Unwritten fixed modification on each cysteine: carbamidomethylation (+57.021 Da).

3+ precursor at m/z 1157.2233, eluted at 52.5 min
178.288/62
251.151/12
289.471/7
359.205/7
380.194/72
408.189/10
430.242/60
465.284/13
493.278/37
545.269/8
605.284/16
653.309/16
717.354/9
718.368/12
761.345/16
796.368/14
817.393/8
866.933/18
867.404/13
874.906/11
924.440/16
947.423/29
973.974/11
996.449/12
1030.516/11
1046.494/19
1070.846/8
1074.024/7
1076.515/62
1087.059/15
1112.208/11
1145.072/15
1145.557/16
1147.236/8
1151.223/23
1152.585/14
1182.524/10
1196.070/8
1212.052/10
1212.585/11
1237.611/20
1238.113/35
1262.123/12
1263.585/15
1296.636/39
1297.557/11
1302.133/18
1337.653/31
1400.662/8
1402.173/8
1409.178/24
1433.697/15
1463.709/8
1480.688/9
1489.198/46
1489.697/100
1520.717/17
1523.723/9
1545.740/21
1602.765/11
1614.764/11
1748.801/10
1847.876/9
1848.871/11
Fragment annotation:
mz,ion
359.205,y3+
430.242,y4+
545.269,y5+
761.345,y7+
947.423,y8+
1046.494,y9+
1296.636,y11+
1433.697,y12+
717.354,y12++
817.393,y14++
1748.801,y15+
874.906,y15++
1847.876,y16+
924.440,y16++
973.974,y17++
1030.516,y18++
1087.059,y19++
1237.611,y21++
1302.133,y22++
1337.653,y23++
1409.178,y24++
1489.198,y25++
1545.740,y26++
1076.515,y27+++
380.194,b3+
493.278,b4+
653.309,b5+
796.368,b6+
867.404,b7+
996.449,b8+
1182.524,b9+
1297.557,b10+
1523.723,b12+
1212.585,b20++
1262.123,b21++
1520.717,b25++
1400.662,y24-NH3++
1480.688,y25-NH3++
465.284,a4+
1151.223,precursor-H2O+++
251.151,HL internal
1238.113,y21++ isotope
1489.697,y25++ isotope
1848.871,y16+ isotope
Proposed sequence: LEHLCE[Methyl]AEWDLLVVDEAHHLVWSEDAPSR, 0.90
Modifications: methylation on E6
Formula: C154H229N41O49S
Calculated monoisotopic mass: 3468.6409 Da
Precursor error: +2.1 ppm
Bond coverage: 22 of 28
From protein: RNA polymerase-associated protein RapA (rapA, P60241)
Protein positions: 266-294

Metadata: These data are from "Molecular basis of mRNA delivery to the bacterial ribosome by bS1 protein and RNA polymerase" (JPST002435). The sample derives from Escherichia coli. enzyme=trypsin. Instrument: Orbitrap Fusion Lumos; fragmentation: HCD.